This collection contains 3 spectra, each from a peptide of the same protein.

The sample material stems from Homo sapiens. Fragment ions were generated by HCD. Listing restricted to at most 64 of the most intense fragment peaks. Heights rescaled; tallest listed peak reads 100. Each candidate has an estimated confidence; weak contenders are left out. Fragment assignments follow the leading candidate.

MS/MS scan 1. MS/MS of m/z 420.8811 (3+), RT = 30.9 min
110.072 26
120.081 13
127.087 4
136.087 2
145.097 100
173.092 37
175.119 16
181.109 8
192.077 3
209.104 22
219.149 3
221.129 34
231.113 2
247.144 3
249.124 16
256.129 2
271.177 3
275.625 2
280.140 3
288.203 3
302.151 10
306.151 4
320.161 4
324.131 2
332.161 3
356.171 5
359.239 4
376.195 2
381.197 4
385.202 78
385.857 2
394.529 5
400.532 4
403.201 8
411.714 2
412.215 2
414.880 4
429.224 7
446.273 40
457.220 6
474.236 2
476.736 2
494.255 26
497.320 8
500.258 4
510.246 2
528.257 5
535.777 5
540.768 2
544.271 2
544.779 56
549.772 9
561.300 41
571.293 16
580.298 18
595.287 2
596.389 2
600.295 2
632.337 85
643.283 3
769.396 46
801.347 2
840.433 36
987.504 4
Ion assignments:
- y1+ +R, 175.12
- y2+ +L, 288.20
- y3+ +A, 359.24
- y4+ +S, 446.27
- y5+ +D, 561.30
- y6+ +A, 632.34
- y7+ +H, 769.40
- y7++, 385.20
- y8+ +A, 840.43
- y9+ +F, 987.50
- y9++, 494.26
- y10++ +T, 544.78
- y11++ +A, 580.30
- b2+ +TA, 173.09
- y2-NH3+, 271.18
- y5-NH3+, 544.27
- y7-H2O++, 376.20
- y8-H2O++, 411.71
- y10-H2O++, 535.78
- y11-H2O++, 571.29
- b3-H2O+, 256.13
- b4-H2O+, 403.20
- b5-H2O+, 474.24
- b6-H2O++, 306.15
- a2+, 145.10
- prec-H2O+++, 414.88
- AH-CO internal, 181.11
- AH internal, 209.10
- TF-CO internal, 221.13
- TF-H2O internal, 231.11
- TF internal, 249.12
- AHA internal, 280.14
- ATF-H2O internal, 302.15
- ATF internal, 320.16
- HAD internal, 324.13
- FAH internal, 356.17
- TFAH internal, 457.22
- immonium H, 110.07
- immonium F, 120.08
Candidate: TATFAHADSALR
Probability: 0.99

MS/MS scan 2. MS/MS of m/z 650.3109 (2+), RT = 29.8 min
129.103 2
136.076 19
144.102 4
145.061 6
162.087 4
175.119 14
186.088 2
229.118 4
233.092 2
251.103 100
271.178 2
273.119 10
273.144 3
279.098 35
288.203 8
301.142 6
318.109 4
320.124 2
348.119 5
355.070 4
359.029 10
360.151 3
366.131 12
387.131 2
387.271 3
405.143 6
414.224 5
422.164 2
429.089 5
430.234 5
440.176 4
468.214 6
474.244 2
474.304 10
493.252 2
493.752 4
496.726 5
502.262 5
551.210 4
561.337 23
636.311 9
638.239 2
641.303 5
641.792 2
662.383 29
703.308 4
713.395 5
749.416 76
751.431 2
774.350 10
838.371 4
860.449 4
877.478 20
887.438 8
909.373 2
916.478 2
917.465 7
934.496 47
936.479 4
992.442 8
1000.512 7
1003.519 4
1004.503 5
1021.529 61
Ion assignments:
- y1+ +R, 175.12
- y2+ +I, 288.20
- y3+ +V, 387.27
- y4+ +S, 474.30
- y5+ +S, 561.34
- y6+ +T, 662.38
- y7+ +S, 749.42
- y8+ +Q, 877.48
- y9+ +G, 934.50
- y10+ +S, 1021.53
- b2+ +N[+0.9840]Y, 279.10
- b3+ +S, 366.13
- b5+ +GQ, 551.21
- b6+ +S, 638.24
- y2-NH3+, 271.18
- y8-NH3+, 860.45
- y8-H2O++, 430.23
- y9-H2O+, 916.48
- y9-NH3+, 917.47
- y10-H2O+, 1003.52
- y10-NH3+, 1004.50
- y10-H2O++, 502.26
- b3-H2O+, 348.12
- b4-H2O+, 405.14
- a2+, 251.10
- prec-H2O++, 641.30
- SG internal, 145.06
- GQ internal, 186.09
- SGQ internal, 273.12
- SGQS internal, 360.15
- immonium Y, 136.08
Candidate: N[+0.9840]YSGQSTSSVIR
Probability: 0.99

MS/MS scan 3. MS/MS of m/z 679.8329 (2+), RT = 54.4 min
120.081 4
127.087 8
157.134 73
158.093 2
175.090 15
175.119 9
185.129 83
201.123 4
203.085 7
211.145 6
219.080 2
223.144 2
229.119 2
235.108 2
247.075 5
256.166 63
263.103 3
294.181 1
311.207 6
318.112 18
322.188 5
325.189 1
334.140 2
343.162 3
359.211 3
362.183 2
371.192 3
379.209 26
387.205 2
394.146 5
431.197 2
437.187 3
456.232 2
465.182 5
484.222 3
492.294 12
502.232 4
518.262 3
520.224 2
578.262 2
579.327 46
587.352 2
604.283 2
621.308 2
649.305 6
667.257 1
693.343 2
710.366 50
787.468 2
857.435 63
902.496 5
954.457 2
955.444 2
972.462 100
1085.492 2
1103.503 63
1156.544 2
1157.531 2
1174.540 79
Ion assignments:
- y1+ +R, 175.12
- y2+ +F, 322.19
- y3+ +G, 379.21
- y4+ +I, 492.29
- y5+ +S, 579.33
- y6+ +M, 710.37
- y7+ +F, 857.44
- y8+ +D, 972.46
- y9+ +M, 1103.50
- y10+ +A, 1174.54
- b2+ +AL, 185.13
- b3+ +A, 256.17
- b4+ +M, 387.21
- b5+ +D, 502.23
- b6+ +F, 649.31
- y1-NH3+, 158.09
- y3-NH3+, 362.18
- y6-NH3+, 693.34
- y8-H2O+, 954.46
- y8-NH3+, 955.44
- y9-H2O+, 1085.49
- b5-H2O+, 484.22
- a2+, 157.13
- a4+, 359.21
- a6+, 621.31
- AM-CO internal, 175.09
- SI internal, 201.12
- AM internal, 203.09
- MS internal, 219.08
- DF-CO internal, 235.11
- MD internal, 247.08
- DF internal, 263.10
- AMD internal, 318.11
- MDF internal, 394.15
- LAMD internal, 431.20
- AMDF internal, 465.18
- immonium F, 120.08
Candidate: ALAMDFMSIGFR
Probability: 0.99

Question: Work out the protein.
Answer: Hairy/enhancer-of-split related with YRPW motif protein 2 (HEY2, Q9UBP5).

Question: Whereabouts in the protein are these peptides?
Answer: NYSGQSTSSVIR (25-36), ALAMDFMSIGFR (116-127), TATFAHADSALR (228-239).

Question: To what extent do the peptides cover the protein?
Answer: Of 337 residues, they cover 36 (11%).